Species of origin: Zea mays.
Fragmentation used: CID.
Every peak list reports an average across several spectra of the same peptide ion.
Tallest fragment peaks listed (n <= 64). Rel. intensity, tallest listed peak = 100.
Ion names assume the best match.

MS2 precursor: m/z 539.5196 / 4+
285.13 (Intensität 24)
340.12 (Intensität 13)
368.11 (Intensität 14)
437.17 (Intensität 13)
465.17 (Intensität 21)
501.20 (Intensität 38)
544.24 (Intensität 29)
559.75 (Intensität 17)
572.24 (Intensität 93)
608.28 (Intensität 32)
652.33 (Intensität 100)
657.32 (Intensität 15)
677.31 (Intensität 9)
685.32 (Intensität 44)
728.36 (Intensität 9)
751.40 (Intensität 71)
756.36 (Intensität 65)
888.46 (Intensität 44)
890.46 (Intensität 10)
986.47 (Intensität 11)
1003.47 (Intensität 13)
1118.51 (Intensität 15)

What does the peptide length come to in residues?
Residues: 19.

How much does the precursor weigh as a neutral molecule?
(m/z − 1.00728) × 4 = 2154.049 Da.

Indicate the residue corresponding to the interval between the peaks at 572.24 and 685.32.
Gap 113.08: leucine or isoleucine (L/I), residue mass 113.08.

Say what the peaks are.
b2	285.13
internal-DN[+0.9840]H	368.11
internal-PDN[+0.9840]H	465.17
b4	501.20
a5	544.24
y9 2+	559.75
b5	572.24
y10 2+	608.28
y5	652.33
a6	657.32
internal-PDN[+0.9840]HVL	677.31
b6	685.32
a7	728.36
y6	751.40
b7	756.36
y7	888.46
y8	1003.47
y9	1118.51

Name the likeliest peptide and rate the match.
HFTDAIALAPDN[+0.9840]HVLYSNR
Reliability: very high, 99%

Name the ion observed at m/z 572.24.
Peak at m/z 572.24, assigned b5: the first 5 residues (HFTDA), charge 1+.

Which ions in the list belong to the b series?
b2, b4, b5, b6 and b7.